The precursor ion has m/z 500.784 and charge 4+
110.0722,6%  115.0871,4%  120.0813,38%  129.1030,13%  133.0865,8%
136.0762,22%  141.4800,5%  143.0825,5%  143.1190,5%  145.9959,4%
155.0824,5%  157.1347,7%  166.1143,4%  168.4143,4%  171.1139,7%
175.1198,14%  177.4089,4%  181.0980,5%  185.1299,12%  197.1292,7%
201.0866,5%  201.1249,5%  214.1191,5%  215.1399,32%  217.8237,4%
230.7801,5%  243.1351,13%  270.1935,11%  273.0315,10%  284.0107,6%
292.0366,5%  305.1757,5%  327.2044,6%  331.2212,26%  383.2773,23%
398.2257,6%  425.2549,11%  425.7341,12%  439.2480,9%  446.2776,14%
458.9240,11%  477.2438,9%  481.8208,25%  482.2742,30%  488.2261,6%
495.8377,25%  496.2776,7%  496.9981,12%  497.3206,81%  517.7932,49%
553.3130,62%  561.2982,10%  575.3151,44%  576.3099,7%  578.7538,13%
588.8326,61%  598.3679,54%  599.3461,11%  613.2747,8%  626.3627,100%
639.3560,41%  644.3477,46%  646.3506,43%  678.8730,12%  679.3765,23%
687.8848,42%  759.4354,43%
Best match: RIINEPTAAAIAYGLDRR [99%]
Matched intensity: 59% | Backbone bonds with an ion: 12 of 17 | Organism: Homo sapiens | Measured neutral mass: 1999.107 Da
What each peak is: 175.1198 y1 +R, 331.2212 y2 +R, 166.1143 y2 2+, 425.7341 y7 2+, 482.2742 y8 2+ +I, 517.7932 y9 2+ +A, 553.3130 y10 2+ +A, 588.8326 y11 2+ +A, 639.3560 y12 2+ +T, 687.8848 y13 2+ +P, 458.9240 y13 3+, 270.1935 b2 +RI, 383.2773 b3 +I, 497.3206 b4 +N, 626.3627 b5 +E, 678.8730 y13-H2O 2+, 679.3765 y13-NH3 2+, 305.1757 b5-NH3 2+, 439.2480 b8-H2O 2+, 598.3679 a5, 496.2776 precursor-H2O 4+, 115.0871 internal-AA-CO, 143.0825 internal-AA, 143.1190 internal-GL-CO, 157.1347 internal-AI-CO, 171.1139 internal-GL, 185.1299 internal-AI, 214.1191 internal-AAA, 327.2044 internal-AAAI, 136.0762 immonium Y

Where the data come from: The sample analysed here came from Homo sapiens. The technique used to fragment the peptides was HCD.